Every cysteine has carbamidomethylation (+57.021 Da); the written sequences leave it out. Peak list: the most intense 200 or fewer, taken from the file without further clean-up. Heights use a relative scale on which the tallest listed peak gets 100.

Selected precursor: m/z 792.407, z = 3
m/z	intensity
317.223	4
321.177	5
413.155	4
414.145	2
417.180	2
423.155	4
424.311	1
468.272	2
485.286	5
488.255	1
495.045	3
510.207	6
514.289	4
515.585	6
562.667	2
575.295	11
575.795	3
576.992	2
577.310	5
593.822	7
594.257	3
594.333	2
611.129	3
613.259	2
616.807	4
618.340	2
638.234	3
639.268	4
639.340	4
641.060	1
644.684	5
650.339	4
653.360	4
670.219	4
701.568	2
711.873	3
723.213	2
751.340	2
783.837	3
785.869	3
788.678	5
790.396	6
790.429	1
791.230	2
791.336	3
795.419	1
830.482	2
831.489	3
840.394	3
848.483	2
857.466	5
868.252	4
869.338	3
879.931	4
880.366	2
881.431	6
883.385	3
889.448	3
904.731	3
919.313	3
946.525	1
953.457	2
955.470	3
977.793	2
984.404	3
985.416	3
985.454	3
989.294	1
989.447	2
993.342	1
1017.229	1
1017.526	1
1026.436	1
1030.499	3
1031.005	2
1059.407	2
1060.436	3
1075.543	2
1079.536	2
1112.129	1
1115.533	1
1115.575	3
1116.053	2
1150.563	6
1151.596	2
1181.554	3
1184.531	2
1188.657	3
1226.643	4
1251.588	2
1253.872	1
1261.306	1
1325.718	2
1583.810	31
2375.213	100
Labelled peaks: 317.223 -> y3, 618.340 -> y6, 790.396 -> y8, 953.457 -> y9, 575.295 -> y11²⁺, 639.340 -> y12²⁺, 985.454 -> b9, 1226.643 -> b11, 711.873 -> b13²⁺, 1079.536 -> b20²⁺, 514.289 -> y5-NH3, 2375.213 -> parent, 575.795 -> y11²⁺+i
Sequence: AEEDALRAELKPVYGDSVDVAK 90%
Modified residues: none
Calculated monoisotopic mass: 2374.2016 Da
Bond coverage: 8 of 21
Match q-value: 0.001
Neutral mass: 2374.199 Da

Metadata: Cleavage enzyme: trypsin. The measurements were made on Q Exactive.